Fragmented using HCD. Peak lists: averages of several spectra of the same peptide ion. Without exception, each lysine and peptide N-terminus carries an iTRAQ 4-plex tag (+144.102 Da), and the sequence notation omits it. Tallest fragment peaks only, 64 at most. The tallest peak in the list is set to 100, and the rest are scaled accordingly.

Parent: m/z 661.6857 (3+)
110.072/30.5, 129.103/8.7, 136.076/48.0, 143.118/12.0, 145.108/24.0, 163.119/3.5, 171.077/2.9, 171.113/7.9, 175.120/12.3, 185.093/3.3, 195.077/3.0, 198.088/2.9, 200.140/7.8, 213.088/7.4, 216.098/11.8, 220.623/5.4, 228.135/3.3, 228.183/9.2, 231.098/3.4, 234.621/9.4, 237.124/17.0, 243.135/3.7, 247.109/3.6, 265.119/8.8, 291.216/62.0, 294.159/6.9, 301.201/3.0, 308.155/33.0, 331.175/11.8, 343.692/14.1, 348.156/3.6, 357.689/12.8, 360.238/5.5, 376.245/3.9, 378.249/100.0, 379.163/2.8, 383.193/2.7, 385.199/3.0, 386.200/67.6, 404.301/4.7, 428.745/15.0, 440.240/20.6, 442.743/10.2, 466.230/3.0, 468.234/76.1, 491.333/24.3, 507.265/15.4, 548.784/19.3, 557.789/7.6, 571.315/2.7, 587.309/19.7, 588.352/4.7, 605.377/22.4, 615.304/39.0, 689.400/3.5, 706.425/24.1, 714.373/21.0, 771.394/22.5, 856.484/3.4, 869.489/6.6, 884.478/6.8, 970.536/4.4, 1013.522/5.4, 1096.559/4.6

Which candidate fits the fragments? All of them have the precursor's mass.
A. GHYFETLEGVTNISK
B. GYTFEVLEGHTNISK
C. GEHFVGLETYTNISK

Result: C, GEHFVGLETYTNISK. b and y ions matched in the spectrum: 5 for A, 6 for B and 21 for C.

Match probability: 0.99
Fragment assignments: 378.249 [y2], 468.234 [b3], 386.200 [b6++], 291.216 [y1], 136.076 [imm. Y], 615.304 [b4], 308.155 [b4++], 110.072 [imm. H], 491.333 [y3], 706.425 [y5], 145.108 [whole tag], 771.394 [b6], 605.377 [y4], 714.373 [b5], 440.240 [a3], 587.309 [a4], 548.784 [b9-H2O++], 237.124 [internal-TY-CO], 507.265 [b8++], 357.689 [b5++], 143.118 [internal-GL-CO], 216.098 [internal-TN], 331.175 [b2], 442.743 [b7++], 234.621 [b3++], 265.119 [internal-TY], 171.113 [internal-GL], 200.140 [internal-NI-CO], 557.789 [b9++], 213.088 [internal-ET-H2O], 884.478 [b7], 869.489 [y6], 360.238 [y2-H2O], 1013.522 [b8], 588.352 [y4-NH3], 1096.559 [b9-H2O], 970.536 [y7], 243.135 [internal-LE], 247.109 [internal-TY-H2O], 689.400 [y5-NH3], 856.484 [a7], 231.098 [internal-ET], 228.135 [internal-NI], 198.088 [internal-TN-H2O], 379.163 [internal-YTN]